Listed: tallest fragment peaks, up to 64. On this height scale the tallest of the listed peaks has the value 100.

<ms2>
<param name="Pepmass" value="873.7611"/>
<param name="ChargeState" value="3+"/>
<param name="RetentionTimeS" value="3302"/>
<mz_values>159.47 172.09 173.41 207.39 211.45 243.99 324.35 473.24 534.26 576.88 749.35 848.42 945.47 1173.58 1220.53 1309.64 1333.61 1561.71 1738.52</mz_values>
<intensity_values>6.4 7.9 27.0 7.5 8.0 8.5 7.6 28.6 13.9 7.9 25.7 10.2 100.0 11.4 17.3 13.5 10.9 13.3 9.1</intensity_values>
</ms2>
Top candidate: GAYELLEDAEEILDLPVGATTQ(+0.98)DR
ID confidence: 80%
Peak annotations: y9 (945.47), y9²⁺ (473.24), y7 (749.35), b11 (1220.53), b5 (534.26), b14 (1561.71), y11 (1173.58), b12 (1333.61), y8 (848.42)

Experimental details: The biological source of the sample is Ferrimicrobium acidiphilum DSM 19497. Experimental condition: strain: DSM 19497; material: cells. Digestion: trypsin. Measured on Orbitrap Fusion (HCD).